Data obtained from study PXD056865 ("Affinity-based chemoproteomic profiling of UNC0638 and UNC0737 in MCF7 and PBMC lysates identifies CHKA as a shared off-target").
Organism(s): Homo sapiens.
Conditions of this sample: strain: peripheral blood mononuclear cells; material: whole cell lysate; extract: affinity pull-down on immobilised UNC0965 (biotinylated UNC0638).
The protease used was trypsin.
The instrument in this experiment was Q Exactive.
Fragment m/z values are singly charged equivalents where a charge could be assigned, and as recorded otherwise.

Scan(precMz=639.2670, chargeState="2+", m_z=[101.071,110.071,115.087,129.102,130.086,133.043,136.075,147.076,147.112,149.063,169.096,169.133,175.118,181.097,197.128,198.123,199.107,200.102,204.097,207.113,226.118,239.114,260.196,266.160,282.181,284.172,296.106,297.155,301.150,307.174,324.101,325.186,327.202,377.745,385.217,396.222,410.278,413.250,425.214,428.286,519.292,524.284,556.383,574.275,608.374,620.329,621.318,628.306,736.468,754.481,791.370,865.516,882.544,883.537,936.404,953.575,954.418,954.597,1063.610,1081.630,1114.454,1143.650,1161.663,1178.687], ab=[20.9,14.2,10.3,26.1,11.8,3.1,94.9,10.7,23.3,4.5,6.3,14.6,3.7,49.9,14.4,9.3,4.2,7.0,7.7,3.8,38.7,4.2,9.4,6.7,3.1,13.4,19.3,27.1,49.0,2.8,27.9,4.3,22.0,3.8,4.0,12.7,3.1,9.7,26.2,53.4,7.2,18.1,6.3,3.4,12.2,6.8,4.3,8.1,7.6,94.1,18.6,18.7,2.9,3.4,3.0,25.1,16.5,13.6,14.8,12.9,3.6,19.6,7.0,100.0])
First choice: YC[+57.0215]YYNETHK
Chance of being right: 99%
Not ruled out: n/a
Calculated monoisotopic mass: 1276.5183 Da
Precursor mass error: +0.9 ppm
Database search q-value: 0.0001
Taxon: Homo sapiens
Peaks accounted for: 110.07 is H immonium; 129.10 is y1-H2O; 130.09 is y1-NH3; 133.04 is C(cam) immonium; 136.08 is Y immonium; 147.11 is y1; 266.16 is y2-H2O; 284.17 is y2; 296.11 is a2; 324.10 is b2; 385.22 is y3; 628.31 is y5; 791.37 is y6; 936.40 is y7-H2O; 954.42 is y7; 1114.45 is y8